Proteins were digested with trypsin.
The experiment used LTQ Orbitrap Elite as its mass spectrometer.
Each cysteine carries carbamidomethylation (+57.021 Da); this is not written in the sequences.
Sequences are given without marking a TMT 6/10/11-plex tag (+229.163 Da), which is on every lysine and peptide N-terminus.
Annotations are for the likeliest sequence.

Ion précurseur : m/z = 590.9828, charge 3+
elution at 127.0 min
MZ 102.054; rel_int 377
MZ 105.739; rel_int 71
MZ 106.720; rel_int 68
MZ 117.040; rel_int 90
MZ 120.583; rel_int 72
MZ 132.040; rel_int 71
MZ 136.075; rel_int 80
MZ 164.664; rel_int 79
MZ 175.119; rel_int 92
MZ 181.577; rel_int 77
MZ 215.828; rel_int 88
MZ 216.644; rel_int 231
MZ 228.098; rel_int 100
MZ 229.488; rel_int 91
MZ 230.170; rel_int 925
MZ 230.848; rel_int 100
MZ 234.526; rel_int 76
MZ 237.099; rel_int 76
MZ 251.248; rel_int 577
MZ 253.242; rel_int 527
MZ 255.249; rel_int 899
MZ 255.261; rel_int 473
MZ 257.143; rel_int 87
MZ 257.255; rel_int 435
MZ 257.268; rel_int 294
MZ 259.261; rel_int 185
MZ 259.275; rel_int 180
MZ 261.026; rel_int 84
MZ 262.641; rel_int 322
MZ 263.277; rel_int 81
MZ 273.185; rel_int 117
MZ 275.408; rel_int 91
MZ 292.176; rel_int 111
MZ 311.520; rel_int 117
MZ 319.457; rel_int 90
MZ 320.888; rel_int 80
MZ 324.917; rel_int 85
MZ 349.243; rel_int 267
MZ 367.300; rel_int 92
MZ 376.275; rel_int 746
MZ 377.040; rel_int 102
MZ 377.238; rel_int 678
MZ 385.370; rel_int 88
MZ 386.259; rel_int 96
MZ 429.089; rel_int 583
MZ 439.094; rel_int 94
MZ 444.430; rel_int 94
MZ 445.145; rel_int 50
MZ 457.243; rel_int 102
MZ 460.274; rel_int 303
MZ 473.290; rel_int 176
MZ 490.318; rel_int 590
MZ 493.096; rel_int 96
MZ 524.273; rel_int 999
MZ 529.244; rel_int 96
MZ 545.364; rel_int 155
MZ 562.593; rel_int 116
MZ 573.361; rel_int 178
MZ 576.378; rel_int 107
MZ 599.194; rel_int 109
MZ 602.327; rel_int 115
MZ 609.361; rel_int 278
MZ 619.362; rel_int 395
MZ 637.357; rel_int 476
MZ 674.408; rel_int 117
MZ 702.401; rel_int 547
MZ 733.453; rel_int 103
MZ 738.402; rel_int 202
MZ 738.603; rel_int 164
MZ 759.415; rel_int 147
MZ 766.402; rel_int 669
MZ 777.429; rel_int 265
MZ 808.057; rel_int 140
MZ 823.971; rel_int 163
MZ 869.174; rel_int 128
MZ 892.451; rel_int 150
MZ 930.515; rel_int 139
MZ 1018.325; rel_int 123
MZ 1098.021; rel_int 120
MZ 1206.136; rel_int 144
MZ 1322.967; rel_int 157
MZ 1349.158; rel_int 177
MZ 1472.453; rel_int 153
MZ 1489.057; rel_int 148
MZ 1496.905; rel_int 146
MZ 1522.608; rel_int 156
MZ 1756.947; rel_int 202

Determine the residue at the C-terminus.
Lysine, K.

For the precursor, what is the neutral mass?
1769.927 Da, obtained as 3 × (m/z − 1.00728).

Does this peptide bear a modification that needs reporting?
Yes. To report: oxidation on M2.

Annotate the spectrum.
102.054 is immonium E, 230.170 is tag ion, 349.243 is a1, 376.275 is y1, 377.238 is b1, 460.274 is b2-CH4SO, 473.290 is y2-NH3, 490.318 is y2, 524.273 is b2, 573.361 is b3-CH4SO, 609.361 is a3, 619.362 is y3, 637.357 is b3, 702.401 is y4-H2O, 738.402 is a4, 759.415 is y5-H2O, 766.402 is b4, 777.429 is y5, 892.451 is y6, 930.515 is b6-CH4SO

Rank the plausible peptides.
FM[Oxidation]LELDGTENK
ID confidence: 99%
Could also be: none found

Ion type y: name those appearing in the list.
y1, y2, y3, y5 and y6.

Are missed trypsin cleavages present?
Zero missed sites.